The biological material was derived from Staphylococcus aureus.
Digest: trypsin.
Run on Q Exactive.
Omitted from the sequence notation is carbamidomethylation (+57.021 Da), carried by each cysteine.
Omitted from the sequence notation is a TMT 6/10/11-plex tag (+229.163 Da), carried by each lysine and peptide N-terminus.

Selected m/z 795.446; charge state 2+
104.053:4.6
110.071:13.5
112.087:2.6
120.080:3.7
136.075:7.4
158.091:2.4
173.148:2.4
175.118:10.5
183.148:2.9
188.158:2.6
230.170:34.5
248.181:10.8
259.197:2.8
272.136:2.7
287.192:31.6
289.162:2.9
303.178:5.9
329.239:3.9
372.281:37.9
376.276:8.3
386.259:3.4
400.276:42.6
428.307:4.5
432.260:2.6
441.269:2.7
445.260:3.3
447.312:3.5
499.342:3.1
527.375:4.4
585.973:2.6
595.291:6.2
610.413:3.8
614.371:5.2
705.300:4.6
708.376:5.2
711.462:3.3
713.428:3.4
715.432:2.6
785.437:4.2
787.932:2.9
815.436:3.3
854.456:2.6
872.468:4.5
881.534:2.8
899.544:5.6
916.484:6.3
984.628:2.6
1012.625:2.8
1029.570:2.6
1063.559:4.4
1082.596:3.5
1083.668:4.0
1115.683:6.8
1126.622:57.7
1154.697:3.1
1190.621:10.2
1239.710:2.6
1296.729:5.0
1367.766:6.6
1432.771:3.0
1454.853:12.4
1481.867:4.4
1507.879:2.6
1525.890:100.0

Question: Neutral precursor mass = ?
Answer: Subtract 1.00728 from the m/z and multiply the result by 2: 1588.877 Da.

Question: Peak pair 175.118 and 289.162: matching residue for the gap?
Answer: The two peaks differ by 114.044; this matches asparagine (N), residue mass 114.043.

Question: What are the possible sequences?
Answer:
1) GIPLTTSIAAM[+15.9949]NR	almost certain

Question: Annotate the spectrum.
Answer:
175.118	y1
289.162	y2
1190.621	y11
287.192	b1
400.276	b2
610.413	b4
711.462	b5
899.544	b7
1012.625	b8
1083.668	b9
1154.697	b10
158.091	y1-NH3
272.136	y2-NH3
815.436	y8-CH4SO
916.484	y9-CH4SO
1029.570	y10-CH4SO
1126.622	y11-CH4SO
1239.710	y12-CH4SO
881.534	b7-H2O
259.197	a1
372.281	a2
984.628	a8
104.053	M immonium
112.087	R-NH3 immonium
230.170	intact tag

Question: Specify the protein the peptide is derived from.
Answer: succinate dehydrogenase (frdB, A0A166EPC4), residues 241 to 253 (shared; other genes: 2).

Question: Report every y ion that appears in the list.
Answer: y1, y2 and y11.

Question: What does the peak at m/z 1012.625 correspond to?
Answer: m/z 1012.625 is due to b8, that is, the first 8 residues (GIPLTTSI), charge 1+.

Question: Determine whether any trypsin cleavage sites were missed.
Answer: Count: 0.